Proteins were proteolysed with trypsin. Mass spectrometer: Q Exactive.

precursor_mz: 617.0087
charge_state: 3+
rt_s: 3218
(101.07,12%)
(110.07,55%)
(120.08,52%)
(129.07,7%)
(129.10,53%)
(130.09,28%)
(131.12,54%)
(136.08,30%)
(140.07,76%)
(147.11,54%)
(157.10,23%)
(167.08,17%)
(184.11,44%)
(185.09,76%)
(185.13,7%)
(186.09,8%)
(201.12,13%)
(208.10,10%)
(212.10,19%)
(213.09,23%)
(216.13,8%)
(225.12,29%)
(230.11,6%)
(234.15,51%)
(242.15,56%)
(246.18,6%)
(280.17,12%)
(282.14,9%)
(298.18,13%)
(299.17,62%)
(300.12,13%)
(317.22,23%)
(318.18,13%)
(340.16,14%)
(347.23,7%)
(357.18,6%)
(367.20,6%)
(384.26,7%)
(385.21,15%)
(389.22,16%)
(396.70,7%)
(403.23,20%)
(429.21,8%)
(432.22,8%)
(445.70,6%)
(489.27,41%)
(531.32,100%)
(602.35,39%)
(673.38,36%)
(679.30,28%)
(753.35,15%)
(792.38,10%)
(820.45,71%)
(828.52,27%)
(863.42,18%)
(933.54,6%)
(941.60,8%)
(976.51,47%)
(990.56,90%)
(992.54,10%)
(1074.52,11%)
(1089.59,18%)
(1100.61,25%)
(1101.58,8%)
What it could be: {"QTPDSLEHLALIPSISK": "90%"}
Modified residues: none
Share of listed intensity explained: 37%
Protein match: M16 family peptidase (TPE_0403, S6A7Y6)
Precursor neutral mass: 1848.004 Da
Interpreted peaks: 101.07 [a1+] | 110.07 [imm(H)] | 129.10 [y1-H2O+] | 130.09 [y1-NH3+] | 147.11 [y1+] | 212.10 [b2-H2O+] | 213.09 [b2-NH3+] | 216.13 [y2-H2O+] | 230.11 [b2+] | 234.15 [y2+] | 280.17 [IPS-H2O internal] | 298.18 [IPS internal] | 299.17 [a3+] | 300.12 [PDS internal] | 347.23 [y3+] | 385.21 [PSIS internal] | 445.70 [b8-H2O++] | 531.32 [y5+] | 679.30 [PDSLEH internal] | 753.35 [b7-H2O+] | 828.52 [y8+] | 941.60 [y9+] | 1074.52 [b10-H2O+]